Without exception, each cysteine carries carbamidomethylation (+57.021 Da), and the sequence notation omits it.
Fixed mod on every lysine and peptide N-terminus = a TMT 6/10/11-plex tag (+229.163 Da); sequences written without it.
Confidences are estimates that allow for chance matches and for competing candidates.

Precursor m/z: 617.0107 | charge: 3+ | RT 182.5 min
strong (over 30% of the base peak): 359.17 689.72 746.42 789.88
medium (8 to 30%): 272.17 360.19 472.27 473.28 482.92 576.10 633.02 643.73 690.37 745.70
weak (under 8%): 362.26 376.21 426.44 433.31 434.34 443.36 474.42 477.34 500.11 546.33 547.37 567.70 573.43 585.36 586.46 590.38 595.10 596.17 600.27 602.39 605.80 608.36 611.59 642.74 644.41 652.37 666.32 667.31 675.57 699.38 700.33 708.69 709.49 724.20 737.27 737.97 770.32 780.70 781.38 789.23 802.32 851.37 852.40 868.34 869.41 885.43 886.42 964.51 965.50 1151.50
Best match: YTTAGQLWNIISPR (0.99)
Monoisotopic mass: 1848.0097 Da
Intensity explained: 53%
Bond coverage: 8 of 13
Observed mass: 1848.010 Da
Residues whose order the peaks leave open: Y1-A4, G5-Q6, P13-R14
Fragment ions: 272.17 is y2 +PR, 359.17 is y3 +S, 472.27 is y4 +I, 585.36 is y5 +I, 699.38 is y6 +N, 885.43 is y7 +W, 443.36 is y7++, 666.32 is b4, 851.37 is b6 +GQ, 964.51 is b7 +L, 482.92 is b7++, 576.10 is b8++ +W, 633.02 is b9++ +N, 689.72 is b10++ +I, 745.70 is b11++ +I, 789.88 is b12++ +S, 360.19 is y3 isotope, 700.33 is y6 isotope, 852.40 is b6 isotope, 965.50 is b7 isotope

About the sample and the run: Sample organism: Homo sapiens. Conditions of this sample: run type: fraction series; strain: Jurkat; material: cells; health: T-cell acute lymphoblastic leukemia cell line; time: 4 hours; tmt channels: vehicle (DMSO) x3, ALV1 1 µM, ALV2 1 µM; fraction: 6. Protease used: trypsin. Setup: Orbitrap Fusion Lumos, CID. Fragment m/z values are accurate only to about 0.5.